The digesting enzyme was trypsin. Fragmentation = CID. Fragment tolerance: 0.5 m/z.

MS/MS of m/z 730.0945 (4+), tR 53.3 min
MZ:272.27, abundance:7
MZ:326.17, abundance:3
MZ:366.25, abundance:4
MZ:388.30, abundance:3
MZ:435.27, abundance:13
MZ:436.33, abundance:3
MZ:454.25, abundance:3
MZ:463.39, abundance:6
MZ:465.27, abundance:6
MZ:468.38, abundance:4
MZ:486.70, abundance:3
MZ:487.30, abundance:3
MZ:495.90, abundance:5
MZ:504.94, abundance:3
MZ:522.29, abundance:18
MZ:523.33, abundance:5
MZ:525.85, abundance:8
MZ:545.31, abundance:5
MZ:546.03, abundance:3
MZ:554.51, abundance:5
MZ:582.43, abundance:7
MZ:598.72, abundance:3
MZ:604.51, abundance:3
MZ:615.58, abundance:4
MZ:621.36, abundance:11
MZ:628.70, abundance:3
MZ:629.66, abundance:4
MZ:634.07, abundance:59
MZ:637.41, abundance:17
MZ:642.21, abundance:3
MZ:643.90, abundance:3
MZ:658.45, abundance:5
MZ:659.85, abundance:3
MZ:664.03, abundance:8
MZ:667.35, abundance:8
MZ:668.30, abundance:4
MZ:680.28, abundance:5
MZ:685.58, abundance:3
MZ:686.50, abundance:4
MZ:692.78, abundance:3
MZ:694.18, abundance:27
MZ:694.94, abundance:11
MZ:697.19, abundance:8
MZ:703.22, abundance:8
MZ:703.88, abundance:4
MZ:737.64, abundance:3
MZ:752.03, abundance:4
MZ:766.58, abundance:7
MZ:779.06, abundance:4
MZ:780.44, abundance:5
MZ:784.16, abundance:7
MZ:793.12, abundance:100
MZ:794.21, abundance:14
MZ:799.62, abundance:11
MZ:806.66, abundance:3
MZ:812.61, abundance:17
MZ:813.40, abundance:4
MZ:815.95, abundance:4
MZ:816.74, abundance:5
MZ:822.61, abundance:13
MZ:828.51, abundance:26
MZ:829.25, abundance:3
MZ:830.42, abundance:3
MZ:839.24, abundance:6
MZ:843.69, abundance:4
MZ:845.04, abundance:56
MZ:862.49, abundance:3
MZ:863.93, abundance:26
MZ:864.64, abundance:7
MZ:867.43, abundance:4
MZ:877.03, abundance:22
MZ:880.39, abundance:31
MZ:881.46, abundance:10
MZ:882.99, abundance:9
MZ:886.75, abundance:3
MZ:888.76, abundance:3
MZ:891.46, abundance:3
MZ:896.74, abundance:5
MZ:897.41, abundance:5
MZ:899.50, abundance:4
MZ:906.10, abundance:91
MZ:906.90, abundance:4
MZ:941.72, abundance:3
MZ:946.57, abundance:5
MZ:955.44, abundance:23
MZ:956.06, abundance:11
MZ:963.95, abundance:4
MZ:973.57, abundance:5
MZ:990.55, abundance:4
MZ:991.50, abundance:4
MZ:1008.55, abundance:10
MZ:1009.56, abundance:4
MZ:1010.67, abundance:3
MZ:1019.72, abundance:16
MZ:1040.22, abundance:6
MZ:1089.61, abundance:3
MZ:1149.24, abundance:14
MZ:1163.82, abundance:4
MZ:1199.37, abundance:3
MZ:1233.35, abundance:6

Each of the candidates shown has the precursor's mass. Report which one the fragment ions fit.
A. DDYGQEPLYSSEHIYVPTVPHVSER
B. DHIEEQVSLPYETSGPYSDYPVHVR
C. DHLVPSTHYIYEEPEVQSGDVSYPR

Option C: DHLVPSTHYIYEEPEVQSGDVSYPR. The matched b and y ions number 8 for A, 9 for B and 29 for C.

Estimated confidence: 0.99
Identified fragments:
- 272.27: y2
- 435.27: y3
- 522.29: y4
- 621.36: y5
- 880.39: y8
- 1008.55: y9
- 667.35: y12++
- 366.25: b3
- 465.27: b4
- 793.12: b13++
- 906.10: b15++
- 955.44: b16++
- 637.41: b16+++
- 1019.72: b17++
- 1149.24: b20++
- 799.62: b21+++
- 828.51: b22+++
- 882.99: b23+++
- 436.33: y3 isotope
- 523.33: y4 isotope
- 881.46: y8 isotope
- 1009.56: y9 isotope